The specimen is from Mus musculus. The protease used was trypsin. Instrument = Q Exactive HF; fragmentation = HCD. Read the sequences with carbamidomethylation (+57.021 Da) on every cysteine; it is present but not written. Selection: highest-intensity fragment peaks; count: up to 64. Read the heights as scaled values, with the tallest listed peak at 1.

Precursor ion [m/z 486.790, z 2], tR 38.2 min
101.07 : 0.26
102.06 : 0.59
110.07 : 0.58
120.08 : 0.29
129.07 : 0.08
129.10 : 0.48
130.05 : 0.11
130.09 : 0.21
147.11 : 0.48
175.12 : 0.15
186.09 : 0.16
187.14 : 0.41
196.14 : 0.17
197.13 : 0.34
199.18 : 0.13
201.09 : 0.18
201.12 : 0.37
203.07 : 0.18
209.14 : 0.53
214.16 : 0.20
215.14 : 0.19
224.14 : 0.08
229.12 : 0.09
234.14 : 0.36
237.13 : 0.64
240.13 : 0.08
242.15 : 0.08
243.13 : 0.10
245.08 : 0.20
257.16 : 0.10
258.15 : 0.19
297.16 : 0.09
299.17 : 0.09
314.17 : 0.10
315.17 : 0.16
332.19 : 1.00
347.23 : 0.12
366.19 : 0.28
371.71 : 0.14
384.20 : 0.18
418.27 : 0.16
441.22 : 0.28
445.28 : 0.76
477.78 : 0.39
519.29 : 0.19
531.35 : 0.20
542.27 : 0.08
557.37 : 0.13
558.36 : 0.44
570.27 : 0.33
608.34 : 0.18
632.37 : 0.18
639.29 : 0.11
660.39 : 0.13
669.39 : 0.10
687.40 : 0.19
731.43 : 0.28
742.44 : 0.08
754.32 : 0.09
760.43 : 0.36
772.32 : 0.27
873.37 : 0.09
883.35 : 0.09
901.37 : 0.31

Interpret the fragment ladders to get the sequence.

In neutral form, the 2+ precursor at m/z 486.790 has a mass of 971.565 Da.

From the C-terminus, the y series, with water plus one proton (19.018) as its origin:
y1 147.11: +128.09 = K
y2 234.14: +87.03 = S
y3 347.23: +113.09 = L/I
y4 418.27: +71.04 = A
y5 531.35: +113.08 = L/I
y6 660.39: +129.04 = E
y7 731.43: +71.04 = A
Subtract the last y ion from the whole peptide (MH+): 241.14 = possibly L/I + Q

From these steps alone: {241.14}AELALSK. Leu and Ile weigh the same, so both are written L.

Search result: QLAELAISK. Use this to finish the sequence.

QL accounts for the 241.14 gap (calc. 241.143).
Peptide mass: 971.565 Da (calculated).

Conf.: firm, 99%
Identified fragments: 147.11: y1 | 234.14: y2 | 347.23: y3 | 418.27: y4 | 531.35: y5 | 660.39: y6 | 731.43: y7 | 242.15: b2 | 129.10: y1-H2O | 130.09: y1-NH3 | 201.12: y4-NH3^2 | 224.14: b2-H2O | 608.34: b6-H2O | 101.07: a1 | 214.16: a2 | 477.78: prec-H2O^2 | 314.17: LAE internal | 102.06: imm. E